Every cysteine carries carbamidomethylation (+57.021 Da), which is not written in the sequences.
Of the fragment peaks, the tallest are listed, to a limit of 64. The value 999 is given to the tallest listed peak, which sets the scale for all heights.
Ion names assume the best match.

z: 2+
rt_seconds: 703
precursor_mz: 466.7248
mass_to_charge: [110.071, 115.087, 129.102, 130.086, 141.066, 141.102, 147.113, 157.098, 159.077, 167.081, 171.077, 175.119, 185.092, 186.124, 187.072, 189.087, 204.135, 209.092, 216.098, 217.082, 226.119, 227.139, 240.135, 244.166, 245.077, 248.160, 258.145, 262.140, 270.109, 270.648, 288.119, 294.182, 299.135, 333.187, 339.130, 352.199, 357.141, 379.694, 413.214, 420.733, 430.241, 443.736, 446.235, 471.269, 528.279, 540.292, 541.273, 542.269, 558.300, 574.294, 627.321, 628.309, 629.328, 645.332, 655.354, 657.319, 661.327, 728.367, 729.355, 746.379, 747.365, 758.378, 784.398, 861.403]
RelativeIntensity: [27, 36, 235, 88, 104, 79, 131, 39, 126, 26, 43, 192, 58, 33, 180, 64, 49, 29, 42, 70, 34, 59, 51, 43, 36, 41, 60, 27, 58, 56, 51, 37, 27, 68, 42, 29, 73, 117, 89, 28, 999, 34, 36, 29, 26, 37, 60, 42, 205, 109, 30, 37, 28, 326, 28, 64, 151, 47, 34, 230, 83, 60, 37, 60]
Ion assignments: y1 +R (175.119), y3 +SA (333.187), y4 +P (430.241), y5 +Q (558.300), y6 +S (645.332), y7 +T (746.379), y8 +D (861.403), b2 +AD (187.072), b3 +T (288.119), y4-NH3 (413.214), y5-H2O (540.292), y5-NH3 (541.273), y5-H2O++ (270.648), y6-H2O (627.321), y6-NH3 (628.309), y7-H2O (728.367), y7-NH3 (729.355), b3-H2O (270.109), b4-H2O (357.141), a2 (159.077), internal PS-CO (157.098), internal PS-H2O (167.081), internal TS-H2O (171.077), internal PS (185.092), internal TS (189.087), internal SQ (216.098), internal DT (217.082), internal QP (226.119)
Call: ADTSQPSAR (confidence 99%)
Modified residues: none | Formula: C36H61N13O16 | Theoretical neutral mass: 931.4359 Da | Cleavages seen: 7 of 8 | Organism: Homo sapiens | Measured neutral mass: 931.435 Da | Order taken from the database: S7-A8

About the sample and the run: Material from Homo sapiens was analysed. The sample: clinical group: histologically normal; time: adult; material: natural killer cells; extract: SDS-PAGE gel protein fractionation; method: gel fractionation, LTQ Orbitrap Elite; fraction: 06. The digesting enzyme was trypsin. Acquired with HCD fragmentation.